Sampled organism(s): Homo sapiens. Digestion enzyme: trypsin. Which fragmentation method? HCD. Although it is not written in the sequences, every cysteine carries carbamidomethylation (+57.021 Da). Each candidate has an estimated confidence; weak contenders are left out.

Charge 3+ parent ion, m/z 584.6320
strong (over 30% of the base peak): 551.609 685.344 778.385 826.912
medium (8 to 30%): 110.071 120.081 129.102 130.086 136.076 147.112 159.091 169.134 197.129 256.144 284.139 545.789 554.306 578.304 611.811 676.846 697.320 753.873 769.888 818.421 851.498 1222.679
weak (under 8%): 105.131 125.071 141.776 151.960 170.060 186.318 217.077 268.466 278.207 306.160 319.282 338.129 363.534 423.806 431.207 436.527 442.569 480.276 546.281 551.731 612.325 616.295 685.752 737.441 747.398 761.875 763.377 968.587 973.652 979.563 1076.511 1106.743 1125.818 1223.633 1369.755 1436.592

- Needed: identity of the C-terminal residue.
  Lysine, written K.

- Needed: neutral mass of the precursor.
  1750.874 Da = 3 × (m/z − 1.00728).

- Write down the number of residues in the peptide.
  Number of residues: 14.

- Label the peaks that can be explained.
  551.609 = y13 3+; 685.344 = y11 2+; 778.385 = y12 2+; 826.912 = y13 2+; 147.112 = y1; 284.139 = PW internal; 256.144 = PW-CO internal; 129.102 = y1-H2O; 159.091 = Imm-W; 611.811 = y10 2+; 136.076 = Imm-Y; 130.086 = y1-NH3; 120.081 = Imm-F; 169.134 = a2; 197.129 = b2; 554.306 = y9 2+; 545.789 = y9-NH3 2+; 431.207 = PWF internal

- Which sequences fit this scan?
  VPWFDQQNGRTYLK
Confidence: confident, 99%